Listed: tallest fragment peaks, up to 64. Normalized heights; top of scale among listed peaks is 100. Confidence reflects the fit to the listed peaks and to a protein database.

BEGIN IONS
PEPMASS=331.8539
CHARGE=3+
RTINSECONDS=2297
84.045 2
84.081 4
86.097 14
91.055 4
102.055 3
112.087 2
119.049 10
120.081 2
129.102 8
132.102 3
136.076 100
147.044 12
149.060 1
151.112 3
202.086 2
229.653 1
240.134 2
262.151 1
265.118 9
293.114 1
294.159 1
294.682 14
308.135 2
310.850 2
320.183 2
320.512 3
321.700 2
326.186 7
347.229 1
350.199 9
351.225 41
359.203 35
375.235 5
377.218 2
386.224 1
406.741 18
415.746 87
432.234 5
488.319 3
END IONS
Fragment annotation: y1 +L 132.102 | y3 +SR 375.235 | y4 +I 488.319 | y6++ +GR 351.225 | y7++ +E 415.746 | b2 +YE 293.114 | y7-H2O++ 406.741 | a2 265.118 | Imm-E-H2O 84.045 | Imm-L/I 86.097 | Imm-E 102.055 | Imm-R-NH3 112.087 | Imm-Y 136.076
Match: YEGRISRL (0.98)
Chemical formula: C43H72N14O13
Monoisotopic mass: 992.5403 Da
Mass error: -0.5 ppm
Intensity explained: 68%
Cleavages seen: 5 of 7
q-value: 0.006
Protein: Nucleoprotein TPR (TPR, P12270)
Position in protein: 1606-1613

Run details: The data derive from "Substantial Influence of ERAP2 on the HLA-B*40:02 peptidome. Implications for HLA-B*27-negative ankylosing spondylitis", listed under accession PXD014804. The origin of the sample is Homo sapiens. Sample conditions: strain: HMy2.C1R transfected with HLA-B*40:02; material: B lymphoblastoid cells; extract: HLA class I-bound peptides (W6/32 immunoaffinity, acid elution). No protease step here; the peptides were measured undigested. Tandem mass spectra were obtained on Q Exactive by means of HCD fragmentation.